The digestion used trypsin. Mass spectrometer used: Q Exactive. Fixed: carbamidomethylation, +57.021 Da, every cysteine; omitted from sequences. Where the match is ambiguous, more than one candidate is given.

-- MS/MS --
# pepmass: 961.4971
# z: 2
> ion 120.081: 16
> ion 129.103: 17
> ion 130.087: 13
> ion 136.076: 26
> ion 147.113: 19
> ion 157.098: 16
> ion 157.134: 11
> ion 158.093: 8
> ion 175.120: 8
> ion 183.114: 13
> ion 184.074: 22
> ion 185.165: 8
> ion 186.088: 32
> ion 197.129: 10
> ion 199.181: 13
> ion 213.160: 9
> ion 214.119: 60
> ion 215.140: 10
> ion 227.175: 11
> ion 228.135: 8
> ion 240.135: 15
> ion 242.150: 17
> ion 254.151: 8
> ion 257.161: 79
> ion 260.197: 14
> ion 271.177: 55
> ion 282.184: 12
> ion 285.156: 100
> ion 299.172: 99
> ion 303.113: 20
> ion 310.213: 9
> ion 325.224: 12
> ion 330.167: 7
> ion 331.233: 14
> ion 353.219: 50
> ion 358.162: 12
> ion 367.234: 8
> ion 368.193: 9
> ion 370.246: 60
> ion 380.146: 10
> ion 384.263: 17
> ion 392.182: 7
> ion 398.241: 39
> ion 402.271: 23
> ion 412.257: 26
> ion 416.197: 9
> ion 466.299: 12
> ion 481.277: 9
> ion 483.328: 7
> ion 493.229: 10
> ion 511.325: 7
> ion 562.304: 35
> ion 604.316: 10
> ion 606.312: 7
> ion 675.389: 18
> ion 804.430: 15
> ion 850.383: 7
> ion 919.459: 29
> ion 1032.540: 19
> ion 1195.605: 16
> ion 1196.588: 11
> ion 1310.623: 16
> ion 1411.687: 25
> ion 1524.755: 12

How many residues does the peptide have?
It has 18 residues.

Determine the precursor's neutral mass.
Evaluating 2 × (m/z − 1.00728) gives 1920.980 Da.

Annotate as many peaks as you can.
147.113 y(1) +K, 260.197 y(2) +L, 331.233 y(3) +A, 402.271 y(4) +A, 562.304 y(5) +C, 675.389 y(6) +L, 804.430 y(7) +E, 919.459 y(8) +D, 1032.540 y(9) +L, 1195.605 y(10) +Y, 1310.623 y(11) +D, 1411.687 y(12) +T, 1524.755 y(13) +L, 157.098 b(2) +VG, 214.119 b(3) +G, 285.156 b(4) +A, 398.241 b(5) +I, 511.325 b(6) +L, 130.087 y(1)-NH3, 384.263 y(4)-H2O, 129.103 a(2), 257.161 a(4), 370.246 a(5), 483.328 a(6), 186.088 int. GGA, 197.129 int. LT-H2O, 199.181 int. IL-CO, 215.140 int. LT, 227.175 int. IL, 242.150 int. GAI, 299.172 int. GGAI, 303.113 int. CAA, 330.167 int. LTD, 358.162 int. LDE, 380.146 int. TDY, 392.182 int. DYL, 416.197 int. LCAA, 493.229 int. LTDY, 136.076 Imm-Y

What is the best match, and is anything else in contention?
1. VGGAILTDYLDELCAALK: almost certain, 99%

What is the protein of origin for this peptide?
Protein arg-6, mitochondrial (arg-6, P54898), residues 86 to 103.

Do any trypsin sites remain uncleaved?
It has none.

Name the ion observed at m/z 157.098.
That peak, m/z 157.098, is b(2): the first 2 residues (VG), charge 1+.